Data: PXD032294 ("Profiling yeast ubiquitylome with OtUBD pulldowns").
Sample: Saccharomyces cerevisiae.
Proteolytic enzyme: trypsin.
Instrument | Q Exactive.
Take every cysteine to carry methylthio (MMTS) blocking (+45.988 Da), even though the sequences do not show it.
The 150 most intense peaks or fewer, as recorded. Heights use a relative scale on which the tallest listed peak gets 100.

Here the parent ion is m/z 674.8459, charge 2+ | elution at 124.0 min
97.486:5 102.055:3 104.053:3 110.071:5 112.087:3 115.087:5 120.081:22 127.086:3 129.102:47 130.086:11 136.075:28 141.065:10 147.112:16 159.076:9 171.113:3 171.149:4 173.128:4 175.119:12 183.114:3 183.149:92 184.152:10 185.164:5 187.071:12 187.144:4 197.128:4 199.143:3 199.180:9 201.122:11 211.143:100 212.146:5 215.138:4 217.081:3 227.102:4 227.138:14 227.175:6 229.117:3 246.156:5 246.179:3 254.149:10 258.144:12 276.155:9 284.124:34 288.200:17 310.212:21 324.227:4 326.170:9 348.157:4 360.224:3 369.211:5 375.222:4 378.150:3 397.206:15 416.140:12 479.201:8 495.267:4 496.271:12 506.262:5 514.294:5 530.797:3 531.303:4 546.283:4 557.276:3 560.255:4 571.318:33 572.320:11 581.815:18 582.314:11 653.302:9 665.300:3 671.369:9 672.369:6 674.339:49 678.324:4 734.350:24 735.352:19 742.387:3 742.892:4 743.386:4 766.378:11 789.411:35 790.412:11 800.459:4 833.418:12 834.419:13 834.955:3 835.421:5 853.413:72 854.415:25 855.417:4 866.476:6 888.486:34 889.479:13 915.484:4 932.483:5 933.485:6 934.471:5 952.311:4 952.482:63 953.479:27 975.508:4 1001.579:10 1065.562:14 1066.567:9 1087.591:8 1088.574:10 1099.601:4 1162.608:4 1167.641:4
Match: ADPLVSLM[+15.9949]MVEK - 0.95
PTMs: oxidation on M8
Precursor error: -0.4 ppm
Intensity explained: 44%
Bond coverage: 10 of 11
Labelled peaks:
y7	853.413
y8	952.482
y1-H2O	129.102
y7-CH4SO	789.411
y8-CH4SO	888.486
b3	284.124
y8 isotope	953.479
y7 isotope	854.415
internal PLV	310.212
y10^2+	581.815
y1	147.112
b4	397.206
y9	1065.562
b5	496.271
b2	187.071
y2-H2O	258.144
y6	766.378
y10^2+ isotope	582.314
y1-NH3	130.086
y7-CH4SO isotope	790.412
y5	653.302
y2	276.155
internal DPL	326.170
y9 isotope	1066.567
a2	159.076
internal SLM[+15.9949]M	479.201
a4	369.211
y8-H2O	934.471
y4	506.262
y3	375.222
y10	1162.608
y7 2nd isotope	855.417
internal SLM[+15.9949]	348.157
imm(M)	104.053
internal M[+15.9949]MV	378.150
imm(E)	102.055